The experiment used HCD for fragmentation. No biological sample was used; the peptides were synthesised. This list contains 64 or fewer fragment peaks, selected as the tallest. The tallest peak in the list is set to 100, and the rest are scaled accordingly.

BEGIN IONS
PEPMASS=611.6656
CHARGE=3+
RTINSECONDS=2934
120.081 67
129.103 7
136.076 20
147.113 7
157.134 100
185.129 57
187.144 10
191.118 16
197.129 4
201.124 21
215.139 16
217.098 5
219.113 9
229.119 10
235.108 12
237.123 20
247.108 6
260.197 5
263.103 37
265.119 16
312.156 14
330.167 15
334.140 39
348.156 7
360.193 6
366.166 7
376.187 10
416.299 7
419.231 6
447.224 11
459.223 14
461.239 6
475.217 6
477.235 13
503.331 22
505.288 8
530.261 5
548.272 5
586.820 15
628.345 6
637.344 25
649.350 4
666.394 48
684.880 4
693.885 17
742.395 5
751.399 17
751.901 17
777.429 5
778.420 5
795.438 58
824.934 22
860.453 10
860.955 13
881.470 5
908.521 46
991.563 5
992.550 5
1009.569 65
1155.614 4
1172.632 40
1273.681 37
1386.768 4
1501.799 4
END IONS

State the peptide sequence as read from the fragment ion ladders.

Charge 3+ and m/z 611.6656 put the neutral mass of the precursor at 1831.975 Da.

y ladder as read from the C-terminus, with water plus a proton (19.018) as the base:
y1 147.113: +128.095 = K
y2 260.197: +113.084 = L/I
y3 416.299: +156.102 = R
y4 503.331: +87.032 = S
y5 666.394: +163.063 = Y
y6 795.438: +129.044 = E
y7 908.521: +113.083 = L/I
y8 1009.569: +101.048 = T
y9 1172.632: +163.063 = Y
y10 1273.681: +101.049 = T
y11 1386.768: +113.087 = L/I
y12 1501.799: +115.031 = D
Gap between the last y ion and the whole peptide (MH+): 331.18 = a gap (residues unknown)

b series, N-terminal residue first, counted from a proton (1.007):
b2 185.129: +184.122 = a gap that may be A + L/I (this step gives no order)
b4 447.224: +262.095 = a gap that may be D + F, or M + M (this step gives no order)

Joining the ladders at b 185.129 and y 1501.799: 147.06 = F

Together the steps give [gap 184.122]FDLTYTLEYSRLK, with each open stretch written as its mass. Leu and Ile weigh the same, so both are written L.

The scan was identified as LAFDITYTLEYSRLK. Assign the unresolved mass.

The gap of 184.122 is LA, calculated 184.121.
Calculated mass 1831.972 Da; observed 1831.975 Da.

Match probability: 99%
Fragment assignments: 147.113 = y1; 260.197 = y2; 416.299 = y3; 503.331 = y4; 666.394 = y5; 795.438 = y6; 908.521 = y7; 1009.569 = y8; 505.288 = y8(2+); 1172.632 = y9; 586.820 = y9(2+); 1273.681 = y10; 637.344 = y10(2+); 1386.768 = y11; 693.885 = y11(2+); 1501.799 = y12; 751.399 = y12(2+); 824.934 = y13(2+); 860.453 = y14(2+); 185.129 = b2; 447.224 = b4; 129.103 = y1-H2O; 777.429 = y6-H2O; 991.563 = y8-H2O; 992.550 = y8-NH3; 1155.614 = y9-NH3; 684.880 = y11-H2O(2+); 742.395 = y12-H2O(2+); 157.134 = a2; 419.231 = a4; 187.144 = IT-CO internal; 191.118 = AF-CO internal; 197.129 = IT-H2O internal; 201.124 = DI-CO internal; 215.139 = IT internal; 219.113 = AF internal; 229.119 = DI internal; 235.108 = FD-CO internal; 237.123 = TY-CO internal; 247.108 = TY-H2O internal; 263.103 = FD internal; 265.119 = TY internal; 312.156 = DIT-H2O internal; 330.167 = DIT internal; 334.140 = AFD internal; 348.156 = TYT-H2O internal; 366.166 = TYT internal; 376.187 = FDI internal; 477.235 = FDIT internal; 120.081 = immonium F; 136.076 = immonium Y; 751.901 = y12(2+) 13C; 860.955 = y14(2+) 13C